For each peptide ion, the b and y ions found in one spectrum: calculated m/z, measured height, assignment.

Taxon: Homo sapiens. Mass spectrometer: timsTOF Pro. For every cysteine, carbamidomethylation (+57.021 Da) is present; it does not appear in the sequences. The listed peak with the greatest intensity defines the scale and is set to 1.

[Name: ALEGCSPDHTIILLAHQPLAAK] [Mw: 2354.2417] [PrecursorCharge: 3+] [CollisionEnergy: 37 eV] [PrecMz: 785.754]
# m/e	Intensity	assignment
289.187	0.39	y3
371.193	0.56	b4
402.271	0.44	y4
484.201	0.70	b9++
499.324	0.46	y5
531.223	0.47	b5
531.327	0.82	y10++
587.869	0.30	y11++
618.255	0.37	b6
627.382	0.60	y6
644.411	0.46	y12++
647.808	0.47	b12++
704.350	0.52	b13++
760.893	0.73	b14++
763.464	0.70	y14++
764.441	0.45	y7
796.411	1.00	b15++
835.478	0.41	y8
869.504	0.63	y16++
913.020	0.63	y17++
948.562	0.37	y9
967.394	0.32	b9
993.035	0.70	y18++
1021.546	0.54	y19++
1061.647	0.37	y10
1086.068	0.85	y20++
1174.731	0.36	y11
1181.526	0.28	b11

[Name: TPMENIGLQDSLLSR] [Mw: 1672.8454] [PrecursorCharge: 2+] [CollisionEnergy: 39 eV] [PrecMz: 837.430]
# m/e	Intensity	assignment
330.148	0.27	b3
375.235	0.30	y3
459.191	0.17	b4
488.319	0.14	y4
573.234	0.79	b5
575.351	0.16	y5
686.318	0.46	b6
690.378	0.33	y6
743.339	0.26	b7
818.437	0.30	y7
856.423	0.24	b8
931.521	0.16	y8
984.482	0.07	b9
988.542	1.00	y9
1099.509	0.12	b10
1101.626	0.11	y10
1186.541	0.19	b11
1215.669	0.14	y11
1344.712	0.19	y12

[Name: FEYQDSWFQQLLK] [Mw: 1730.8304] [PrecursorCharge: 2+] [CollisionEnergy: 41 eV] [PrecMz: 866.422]
# m/e	Intensity	assignment
260.197	0.72	y2
440.182	0.81	b3
501.340	0.87	y4
568.240	0.95	b4
629.398	0.80	y5
770.299	0.55	b6
776.466	0.45	y6
956.378	0.51	b7
962.546	0.88	y7
1049.578	0.51	y8
1164.605	0.94	y9
1292.663	1.00	y10

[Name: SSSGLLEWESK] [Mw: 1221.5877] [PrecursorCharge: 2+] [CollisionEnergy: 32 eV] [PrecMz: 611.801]
# m/e	Intensity	assignment
234.145	0.20	y2
319.125	0.41	b4
363.187	0.18	y3
432.209	0.28	b5
545.293	0.20	b6
549.267	0.39	y4
674.336	0.24	b7
678.309	0.68	y5
791.393	1.00	y6
860.415	0.10	b8
904.477	0.22	y7
961.499	0.41	y8
1048.531	0.39	y9
1076.490	0.15	b10
1135.563	0.12	y10

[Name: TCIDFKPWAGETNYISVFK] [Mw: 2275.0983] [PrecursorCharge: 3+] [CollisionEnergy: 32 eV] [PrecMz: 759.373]
# m/e	Intensity	assignment
262.086	0.67	b2
294.181	0.27	y2
375.170	0.28	b3
480.282	0.25	y4
490.197	0.47	b4
560.268	0.29	b9++
579.295	0.29	y10++
593.366	0.24	y5
614.814	0.46	y11++
637.265	0.33	b5
653.300	0.23	b11++
703.824	0.51	b12++
756.380	0.44	y13++
756.429	0.22	y6
760.846	0.12	b13++
820.428	0.49	y14++
862.413	0.18	b7
870.472	0.33	y7
893.962	0.41	y15++
951.475	0.21	y16++
971.520	0.21	y8
1008.017	1.00	y17++
1048.492	0.16	b8
1088.033	0.25	y18++
1100.562	0.22	y9
1157.584	0.25	y10
1228.621	0.18	y11
1305.593	0.16	b11
1406.641	0.07	b12
1511.753	0.14	y13